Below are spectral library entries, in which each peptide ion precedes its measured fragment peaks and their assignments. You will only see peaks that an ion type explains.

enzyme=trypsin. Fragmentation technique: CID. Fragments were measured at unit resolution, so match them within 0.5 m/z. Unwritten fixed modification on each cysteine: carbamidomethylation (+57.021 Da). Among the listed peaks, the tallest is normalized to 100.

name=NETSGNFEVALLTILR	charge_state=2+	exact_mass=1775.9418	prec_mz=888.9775
|n|m/z|rel_int|annotation|
|-----|-----|-----|-----|
|1|879.72|100|prec-H2O(2+)|
|2|799.49|46|y7|
|3|767.57|44|y14(2+)|
|4|615.36|35|y5|
|5|502.28|35|y4|
|6|1027.61|33|y9|
|7|728.35|24|y6|
|8|1358.63|23|b13-H2O|
|9|800.65|22|y7+i|
|10|898.59|21|y8|
|11|1432.77|19|y13|
|12|1345.68|19|y12|
|13|1258.57|17|b12-NH3|
|14|1028.59|17|y9+i|
|15|1359.68|15|b13-H2O+i|
$$$$
Certainty: confident, 99%